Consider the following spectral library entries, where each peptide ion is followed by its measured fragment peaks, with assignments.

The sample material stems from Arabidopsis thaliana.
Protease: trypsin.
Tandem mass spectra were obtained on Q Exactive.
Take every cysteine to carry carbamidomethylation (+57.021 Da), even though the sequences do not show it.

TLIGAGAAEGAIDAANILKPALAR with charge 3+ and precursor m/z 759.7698
1493.871(430) "y15" / 1436.834(236) "y14" / 1379.759(95) / 1365.822(462) "y13" / 1252.742(999) "y12" /
1235.679(91) / 1210.608(95) / 1137.705(410) "y11" / 1110.540(65) / 1105.571(66) /
1066.677(316) "y10" / 1059.566(82) / 1045.528(75) / 1032.078(252) "y22++" / 995.646(382) "y9" /
975.542(869) "y21++" / 947.024(219) "y20++" / 938.477(91) / 935.492(53) / 932.447(282) /
926.444(62) / 911.508(442) "y19++" / 901.137(58) / 882.999(233) "y18++" / 881.593(202) "y8" /
847.488(536) "y17++" / 833.381(145) / 823.441(82) "b10-H2O" / 811.973(509) "y16++" / 802.966(62) "y16-H2O++" /
768.508(348) "y7" / 747.448(540) "y15++" / 718.933(56) "y14++" / 693.345(51) / 683.412(111) "y13++" /
677.399(106) / 655.431(312) "y6" / 626.871(110) "y12++" / 616.327(45) / 605.265(64) /
569.857(65) / 533.834(61) "y10++" / 530.328(68) / 527.332(647) "y5" / 491.231(65) /
472.267(60) / 457.206(65)
Confidence: 0.99

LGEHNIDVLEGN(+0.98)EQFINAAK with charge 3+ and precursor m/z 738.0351
1421.657(78) "b13" / 1334.662(48) "y12" / 1292.611(81) "b12" / 1221.575(364) "y11" / 1203.560(163) "y11-H2O" /
1177.582(51) "b11" / 1120.561(181) "b10" / 1092.533(536) "y10" / 1074.515(98) "y10-H2O" / 1035.509(125) "y9" /
1021.489(26) "y18++" / 1017.488(26) "y9-H2O" / 1007.480(50) / 991.519(377) "b9" / 973.502(34) "b9-H2O" /
963.523(39) "a9" / 920.484(150) "y8" / 902.470(73) "y8-H2O" / 892.445(24) / 885.441(19) /
878.435(999) "b8" / 860.421(88) "b8-H2O" / 850.440(128) "a8" / 833.422(25) / 791.442(179) "y7" /
779.367(507) "b7" / 774.419(93) "y7-NH3" / 765.350(149) / 761.352(57) "b7-H2O" / 747.328(19) /
710.838(25) / 706.272(12) / 701.830(13) / 692.374(17) / 688.253(30) /
685.325(19) / 670.252(13) / 666.275(68) / 663.374(293) "y6" / 647.302(23) /
646.327(38) "b6-H2O" / 636.349(35) / 609.264(12) / 579.294(21) / 577.223(20) /
559.199(21) / 557.270(30) / 551.254(110) "b5" / 541.188(30) / 534.224(22) "b5-NH3" /
516.295(172) / 496.262(18) "b9++" / 480.219(36) "int HNID" / 439.723(41) "b8++" / 437.205(42) /
425.724(64) / 403.230(156) "y4" / 390.184(90) "b7++"
Confidence: 0.99